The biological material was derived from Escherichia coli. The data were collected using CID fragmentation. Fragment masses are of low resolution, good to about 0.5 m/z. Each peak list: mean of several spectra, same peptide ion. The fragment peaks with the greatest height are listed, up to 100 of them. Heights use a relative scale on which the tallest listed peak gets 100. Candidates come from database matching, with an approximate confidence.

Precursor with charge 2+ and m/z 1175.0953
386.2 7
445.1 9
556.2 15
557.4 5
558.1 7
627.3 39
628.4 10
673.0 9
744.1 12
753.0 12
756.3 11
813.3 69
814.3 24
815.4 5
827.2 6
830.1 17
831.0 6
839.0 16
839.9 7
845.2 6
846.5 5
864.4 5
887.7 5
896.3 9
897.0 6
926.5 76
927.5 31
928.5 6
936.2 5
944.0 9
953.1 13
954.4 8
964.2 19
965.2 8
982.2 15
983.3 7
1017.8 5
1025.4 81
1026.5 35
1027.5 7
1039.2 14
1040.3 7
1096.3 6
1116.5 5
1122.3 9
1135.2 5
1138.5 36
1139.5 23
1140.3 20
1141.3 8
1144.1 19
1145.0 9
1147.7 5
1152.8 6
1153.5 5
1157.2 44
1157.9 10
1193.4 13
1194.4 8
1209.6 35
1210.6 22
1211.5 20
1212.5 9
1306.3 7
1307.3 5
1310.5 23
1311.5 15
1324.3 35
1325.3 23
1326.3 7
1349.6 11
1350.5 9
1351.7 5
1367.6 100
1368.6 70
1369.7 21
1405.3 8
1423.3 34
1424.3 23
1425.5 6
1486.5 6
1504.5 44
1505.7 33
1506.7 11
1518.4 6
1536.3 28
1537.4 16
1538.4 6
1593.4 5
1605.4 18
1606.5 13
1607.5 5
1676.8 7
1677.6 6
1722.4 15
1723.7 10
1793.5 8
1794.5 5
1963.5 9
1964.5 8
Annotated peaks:
386.2: y3
556.2: y5
627.3: y6
756.3: y7
813.3: y8
926.5: y9
1025.4: y10
1138.5: y11
1209.6: y12
1310.5: y13
1367.6: y14
1504.5: y15
753.0: y15 2+
1676.8: y17
839.0: y17 2+
896.3: y18 2+
953.1: y19 2+
445.1: b4
558.1: b5
673.0: b6
744.1: b7
845.2: b8
982.2: b9
1039.2: b10
1324.3: b13
1423.3: b14
1793.5: b18
1349.6: y14-H2O
944.0: y19-H2O 2+
827.2: b8-H2O
964.2: b9-H2O
1122.3: b11-H2O
1193.4: b12-H2O
1306.3: b13-H2O
954.4: a9
628.4: y6 M+1
814.3: y8 M+1
927.5: y9 M+1
983.3: b9 M+1
1026.5: y10 M+1
1040.3: b10 M+1
1139.5: y11 M+1
1210.6: y12 M+1
1311.5: y13 M+1
1325.3: b13 M+1
1350.5: y14-H2O M+1
1368.6: y14 M+1
1424.3: b14 M+1
1505.7: y15 M+1
1794.5: b18 M+1
Call: Q[-17.0265]GFELDATHGTAIVLGEAGINPR
Estimated confidence: 0.99
Next best: none
PTMs: cyclisation to pyroglutamate on Q1 | Chemical formula: C103H161N29O34 | Monoisotopic mass: 2348.1761 Da | Bonds covered: 16 of 22 | Protein match: Carbamoyl phosphate synthase large chain (carB, P00968) | Residues: 967-989 | Order not fixed by the main ion series: Q1-E4, G19-I20, N21-R23